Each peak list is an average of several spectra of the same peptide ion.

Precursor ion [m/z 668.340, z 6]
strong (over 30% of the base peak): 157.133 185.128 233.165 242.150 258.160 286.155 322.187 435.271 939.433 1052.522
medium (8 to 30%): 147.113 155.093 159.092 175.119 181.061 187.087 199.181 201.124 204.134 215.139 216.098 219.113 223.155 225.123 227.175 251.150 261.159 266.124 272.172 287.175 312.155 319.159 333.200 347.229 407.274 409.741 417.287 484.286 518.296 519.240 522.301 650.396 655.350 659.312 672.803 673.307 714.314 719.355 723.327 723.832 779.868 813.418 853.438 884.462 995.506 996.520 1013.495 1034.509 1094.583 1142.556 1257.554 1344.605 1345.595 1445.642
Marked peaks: y1 +K at 147.11; y3 +TV at 347.23; y5 +NG at 518.30; y6 +H at 655.35; y8 +SA at 813.42; y9 +A at 884.46; y10 +E at 1013.50; y11 +E at 1142.56; y12 +D at 1257.55; y13 +S at 1344.61; y13^2+ at 672.80; y14 +T at 1445.64; y14^2+ at 723.33; y15^2+ +I at 779.87; y29^3+ at 1034.51; y10-18 at 995.51; y14-18^2+ at 714.31; y13^2+ isotope at 673.31; y14^2+ isotope at 723.83; y13 isotope at 1345.60
Candidate: MVVAAERFVAQHPN[+0.9840]HTGRLAFLITSDEEASAHNGTVK
How sure: probable, 90%
Calculated mass: 4003.9963 Da; Intensity explained: 23%; Cleavages seen: 13 of 36; Source protein: Succinyl-diaminopimelate desuccinylase (dapE, P0AED7)

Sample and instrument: Sample organism: Escherichia coli. MS/MS fragmentation: HCD.